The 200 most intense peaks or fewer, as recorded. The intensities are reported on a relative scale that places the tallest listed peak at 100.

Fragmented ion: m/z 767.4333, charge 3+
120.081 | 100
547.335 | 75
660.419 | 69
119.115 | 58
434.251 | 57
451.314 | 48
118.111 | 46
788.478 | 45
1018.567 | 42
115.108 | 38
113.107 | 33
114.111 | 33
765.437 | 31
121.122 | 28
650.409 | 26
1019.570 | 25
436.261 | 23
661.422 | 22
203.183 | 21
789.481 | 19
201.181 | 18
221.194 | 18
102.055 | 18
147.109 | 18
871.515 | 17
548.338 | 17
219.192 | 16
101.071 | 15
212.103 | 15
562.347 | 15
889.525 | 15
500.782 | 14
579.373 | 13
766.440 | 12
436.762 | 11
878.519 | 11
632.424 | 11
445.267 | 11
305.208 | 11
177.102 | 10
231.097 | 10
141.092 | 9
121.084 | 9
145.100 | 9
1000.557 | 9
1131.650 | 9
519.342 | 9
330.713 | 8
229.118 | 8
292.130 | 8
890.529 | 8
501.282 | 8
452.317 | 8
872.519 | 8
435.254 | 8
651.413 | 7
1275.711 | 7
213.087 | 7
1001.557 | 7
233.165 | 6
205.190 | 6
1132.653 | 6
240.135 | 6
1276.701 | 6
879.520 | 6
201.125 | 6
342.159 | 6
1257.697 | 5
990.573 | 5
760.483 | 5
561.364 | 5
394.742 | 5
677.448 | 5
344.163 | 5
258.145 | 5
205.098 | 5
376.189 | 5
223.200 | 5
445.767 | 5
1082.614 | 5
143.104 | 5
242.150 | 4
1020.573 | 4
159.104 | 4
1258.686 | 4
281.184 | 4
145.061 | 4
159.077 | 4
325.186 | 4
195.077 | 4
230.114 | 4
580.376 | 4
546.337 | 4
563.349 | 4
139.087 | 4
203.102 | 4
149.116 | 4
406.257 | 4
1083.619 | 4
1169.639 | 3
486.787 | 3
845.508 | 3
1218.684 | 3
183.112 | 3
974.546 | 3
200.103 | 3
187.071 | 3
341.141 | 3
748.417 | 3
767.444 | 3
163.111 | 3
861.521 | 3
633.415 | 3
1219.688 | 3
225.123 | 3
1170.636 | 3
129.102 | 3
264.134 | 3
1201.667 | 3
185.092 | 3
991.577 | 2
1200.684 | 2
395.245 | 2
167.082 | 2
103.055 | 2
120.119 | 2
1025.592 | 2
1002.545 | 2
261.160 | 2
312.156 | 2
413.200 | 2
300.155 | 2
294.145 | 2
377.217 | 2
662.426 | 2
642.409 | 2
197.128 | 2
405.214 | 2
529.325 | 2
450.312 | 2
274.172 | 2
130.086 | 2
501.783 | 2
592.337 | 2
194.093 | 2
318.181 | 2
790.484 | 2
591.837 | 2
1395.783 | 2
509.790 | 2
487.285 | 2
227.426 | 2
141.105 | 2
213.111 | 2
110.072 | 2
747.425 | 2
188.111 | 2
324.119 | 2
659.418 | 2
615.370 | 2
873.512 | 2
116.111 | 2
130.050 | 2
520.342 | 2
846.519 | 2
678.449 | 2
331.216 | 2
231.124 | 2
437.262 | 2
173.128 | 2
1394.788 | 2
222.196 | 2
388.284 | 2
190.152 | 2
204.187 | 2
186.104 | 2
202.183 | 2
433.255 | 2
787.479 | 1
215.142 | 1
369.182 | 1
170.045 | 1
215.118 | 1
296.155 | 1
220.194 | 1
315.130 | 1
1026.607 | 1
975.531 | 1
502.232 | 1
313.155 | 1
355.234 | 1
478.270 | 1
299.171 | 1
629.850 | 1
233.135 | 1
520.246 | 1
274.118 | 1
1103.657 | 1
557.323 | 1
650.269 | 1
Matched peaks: 101.071 (immonium Q), 102.055 (immonium E), 113.107 (tag reporter), 114.111 (tag reporter), 115.108 (tag reporter), 116.111 (tag reporter), 118.111 (tag reporter), 119.115 (tag reporter), 120.119 (tag reporter), 121.122 (tag reporter), 145.061 (int SG), 159.077 (int DA-CO), 177.102 (int GF-CO), 187.071 (int DA), 200.103 (int AQ), 203.102 (int TE-CO), 205.098 (int GF), 212.103 (int QT-H2O), 213.087 (int TE-H2O), 229.118 (int LD), 230.114 (int QT), 231.097 (int TE), 233.165 (int FL-CO), 240.135 (int LSG-H2O), 242.150 (int LQ), 258.145 (int LSG), 261.160 (int FL), 274.118 (int SGF-H2O), 292.130 (int SGF), 300.155 (int LDA), 305.208 (cleaved tag), 315.130 (int DAQ), 318.181 (int GFL), 355.234 (int LLQ), 406.257 (a1), 434.251 (b1), 435.254 (b1 M+1), 451.314 (y1), 452.317 (y1 M+1), 519.342 (a2), 520.342 (a2 M+1), 529.325 (b2-H2O), 547.335 (b2), 548.338 (b2 M+1), 561.364 (y2-H2O), 562.347 (y2-NH3), 563.349 (y2-NH3 M+1), 579.373 (y2), 580.376 (y2 M+1), 632.424 (a3), 642.409 (b3-H2O), 650.409 (y3), 651.413 (y3 M+1), 660.419 (b3), 661.422 (b3 M+1), 662.426 (b3 M+2), 747.425 (y4-H2O), 748.417 (y4-NH3), 760.483 (a4), 765.437 (y4), 766.440 (y4 M+1), 767.444 (y4 M+2), 788.478 (b4), 789.481 (b4 M+1), 790.484 (b4 M+2), 871.515 (b5-H2O), 872.519 (b5-H2O M+1), 878.519 (y5), 879.520 (y5 M+1), 889.525 (b5), 890.529 (b5 M+1), 990.573 (a6), 991.577 (a6 M+1), 1000.557 (b6-H2O), 1001.557 (b6-H2O M+1), 1018.567 (b6), 1019.570 (b6 M+1), 1020.573 (b6 M+2), 1025.592 (y6), 1082.614 (y7), 1083.619 (y7 M+1), 1103.657 (a7), 1131.650 (b7), 1132.653 (b7 M+1), 1169.639 (y8), 1170.636 (y8 M+1), 1218.684 (b8), 1219.688 (b8 M+1), 1257.697 (b9-H2O), 1275.711 (b9)
Matches: {"(+304.21)-ELLQTELSGFLDAQK(+304.21)": "99%"}
Modified residues: an iTRAQ 8-plex tag on the N-terminus and an iTRAQ 8-plex tag on K15
Elemental formula: C89[13C]14H170N24[15N]2O32
Calculated monoisotopic mass: 2299.2885 Da
Error: -4.5 ppm
Intensity explained: 68%
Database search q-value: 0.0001
Measured neutral mass: 2299.278 Da
Order not shown by the fragments: none

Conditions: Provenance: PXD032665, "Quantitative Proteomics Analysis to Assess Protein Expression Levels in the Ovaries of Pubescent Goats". The sample is from Capra hircus. Conditions of this sample: strain: Anhui white goat; material: ovary; itraq mix: prepubertal and pubertal ovaries. The protease used was trypsin. Measured on Q Exactive HF.